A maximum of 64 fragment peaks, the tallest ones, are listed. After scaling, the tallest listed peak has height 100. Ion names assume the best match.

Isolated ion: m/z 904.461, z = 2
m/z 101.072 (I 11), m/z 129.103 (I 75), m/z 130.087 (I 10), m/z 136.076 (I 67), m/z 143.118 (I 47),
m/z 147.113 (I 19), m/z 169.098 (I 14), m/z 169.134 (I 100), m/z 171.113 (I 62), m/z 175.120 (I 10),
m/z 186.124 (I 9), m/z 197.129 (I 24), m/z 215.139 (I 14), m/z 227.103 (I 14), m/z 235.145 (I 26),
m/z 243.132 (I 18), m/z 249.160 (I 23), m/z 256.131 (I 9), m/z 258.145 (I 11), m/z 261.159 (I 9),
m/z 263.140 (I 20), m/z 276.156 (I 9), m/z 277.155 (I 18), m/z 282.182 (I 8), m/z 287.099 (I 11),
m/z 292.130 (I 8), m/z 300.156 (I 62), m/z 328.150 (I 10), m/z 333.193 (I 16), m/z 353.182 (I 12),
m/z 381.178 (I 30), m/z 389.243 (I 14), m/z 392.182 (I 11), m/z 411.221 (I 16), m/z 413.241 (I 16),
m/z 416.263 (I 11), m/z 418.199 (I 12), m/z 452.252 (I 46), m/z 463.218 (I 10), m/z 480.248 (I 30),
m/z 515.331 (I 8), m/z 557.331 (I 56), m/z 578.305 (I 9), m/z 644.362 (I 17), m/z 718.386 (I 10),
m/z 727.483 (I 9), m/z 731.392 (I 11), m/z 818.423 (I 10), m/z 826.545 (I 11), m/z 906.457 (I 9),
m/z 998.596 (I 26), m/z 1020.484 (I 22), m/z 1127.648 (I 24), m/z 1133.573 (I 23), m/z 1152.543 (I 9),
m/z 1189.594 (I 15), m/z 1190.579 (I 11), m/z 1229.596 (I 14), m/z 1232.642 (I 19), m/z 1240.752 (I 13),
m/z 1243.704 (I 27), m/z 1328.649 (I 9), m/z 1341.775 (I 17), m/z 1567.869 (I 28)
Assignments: 129.10 -> y1-H2O, 130.09 -> y1-NH3, 136.08 -> immonium Y, 143.12 -> a2, 147.11 -> y1, 171.11 -> b2, 256.13 -> SPA internal, 258.15 -> y2-H2O, 276.16 -> y2, 282.18 -> PAL internal, 300.16 -> b3, 389.24 -> y3, 413.24 -> b4, 557.33 -> y5, 644.36 -> y6, 731.39 -> y7, 818.42 -> y8, 1020.48 -> y10, 1133.57 -> y11, 1232.64 -> y12
Call: GIELYVLDSSSSPALEK
How sure: 0.90
Theoretical neutral mass: 1806.9251 Da
Bond coverage: 13 of 16
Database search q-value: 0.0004
From protein: assimilatory sulfite reductase (NADPH) (cys-2, Q7RZE3)
Residues: 515-531
Species: Neurospora crassa
Precursor neutral mass: 1806.907 Da

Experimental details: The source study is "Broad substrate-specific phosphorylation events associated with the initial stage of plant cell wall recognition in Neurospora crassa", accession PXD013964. The specimen is from Neurospora crassa. The sample: strain: FGSC 2489; genotype: wild type; medium: Vogel's salts, pre-grown on 2% sucrose; treatment: cellobiose; dose: 0.5%; time: 2 minute. The protein sample was treated with trypsin for digestion. MS used: Q Exactive.